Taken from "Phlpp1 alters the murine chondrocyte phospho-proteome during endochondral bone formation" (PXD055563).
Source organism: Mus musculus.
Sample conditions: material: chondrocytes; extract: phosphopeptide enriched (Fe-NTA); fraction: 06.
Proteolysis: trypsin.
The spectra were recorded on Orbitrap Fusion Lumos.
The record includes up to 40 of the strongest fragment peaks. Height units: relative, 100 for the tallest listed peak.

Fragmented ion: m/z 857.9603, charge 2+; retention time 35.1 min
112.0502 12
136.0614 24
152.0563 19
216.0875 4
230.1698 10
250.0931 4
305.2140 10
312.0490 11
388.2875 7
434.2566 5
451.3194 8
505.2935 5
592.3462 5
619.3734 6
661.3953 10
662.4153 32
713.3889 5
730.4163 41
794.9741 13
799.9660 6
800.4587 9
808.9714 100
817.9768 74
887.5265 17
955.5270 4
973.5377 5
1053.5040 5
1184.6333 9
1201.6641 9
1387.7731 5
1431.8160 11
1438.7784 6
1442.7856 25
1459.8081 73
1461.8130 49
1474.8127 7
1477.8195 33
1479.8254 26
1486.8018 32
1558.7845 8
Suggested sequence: (+304.21)-EARS(+79.97)PQPNK(+304.21) (near certain)
Modified residues: a TMTpro tag on the N-terminus, phosphorylation on S4 and a TMTpro tag on K9
Elemental formula: C58[13C]14H122N17[15N]4O24P
Error: +0.0 ppm
Bond coverage: 6 of 8
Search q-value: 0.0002
Residues the ladder does not order: P5-Q6, P7-N8
Peak assignments: intact tag (305.2140); b1 (434.2566); y1 (451.3194); b2 (505.2935); y8-98^2+ (592.3462); b3 (661.3953); y3 (662.4153); b4-98 (730.4163); precursor-98^2+ (808.9714); y5 (887.5265); b6-98 (955.5270); b6 (1053.5040)